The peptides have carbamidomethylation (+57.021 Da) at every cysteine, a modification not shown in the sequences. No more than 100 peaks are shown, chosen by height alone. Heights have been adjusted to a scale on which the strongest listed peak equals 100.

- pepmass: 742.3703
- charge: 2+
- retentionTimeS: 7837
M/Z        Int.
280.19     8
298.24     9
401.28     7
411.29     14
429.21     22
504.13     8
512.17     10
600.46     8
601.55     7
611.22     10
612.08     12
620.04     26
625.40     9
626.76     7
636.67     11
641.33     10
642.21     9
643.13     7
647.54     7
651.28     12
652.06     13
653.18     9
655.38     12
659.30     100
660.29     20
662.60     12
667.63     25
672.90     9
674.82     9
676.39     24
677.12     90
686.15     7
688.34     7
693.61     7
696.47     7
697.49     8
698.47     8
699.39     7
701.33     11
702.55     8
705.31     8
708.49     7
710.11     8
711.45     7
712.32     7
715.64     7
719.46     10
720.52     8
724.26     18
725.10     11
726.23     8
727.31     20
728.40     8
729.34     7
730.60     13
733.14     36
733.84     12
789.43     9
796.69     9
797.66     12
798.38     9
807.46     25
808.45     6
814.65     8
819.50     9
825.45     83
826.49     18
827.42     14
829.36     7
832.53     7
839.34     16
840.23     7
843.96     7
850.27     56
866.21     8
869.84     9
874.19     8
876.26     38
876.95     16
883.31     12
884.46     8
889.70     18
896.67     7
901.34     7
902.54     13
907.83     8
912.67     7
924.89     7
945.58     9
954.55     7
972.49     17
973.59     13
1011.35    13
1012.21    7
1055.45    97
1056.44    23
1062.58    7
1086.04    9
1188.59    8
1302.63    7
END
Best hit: LTTLPEGIFDTNY
Estimated confidence: 0.99
Modified residues: none
Calculated mass: 1482.7242 Da
Cleavages seen: 7 of 12
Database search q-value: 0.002
Species: Homo sapiens
Observed mass: 1482.726 Da
Residues whose order the peaks leave open: L1-L4, P5-E6, D10-T11
Peak labels:
- b3-H2O, 298.24
- a4, 401.28
- b4-H2O, 411.29
- b4, 429.21
- y4, 512.17
- b6, 655.38
- y5, 659.30
- y5 iso1, 660.29
- b7, 712.32
- prec-H2O^2+, 733.14
- b8-H2O, 807.46
- b8-H2O iso1, 808.45
- b8, 825.45
- b8 iso1, 826.49
- y7, 829.36
- b9-H2O, 954.55
- b9, 972.49
- b9 iso1, 973.59
- y9, 1055.45
- y9 iso1, 1056.44
- b11, 1188.59
- b12, 1302.63

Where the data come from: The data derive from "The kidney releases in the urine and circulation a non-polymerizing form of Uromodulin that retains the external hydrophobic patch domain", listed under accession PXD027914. Organism(s): Homo sapiens. Experimental condition: method: Orbitrap Fusion Lumos, chymotrypsin digest, CID. The proteins were cleaved with chymotrypsin. For these spectra the fragmentation method was CID. Fragment tolerance: 0.5 m/z.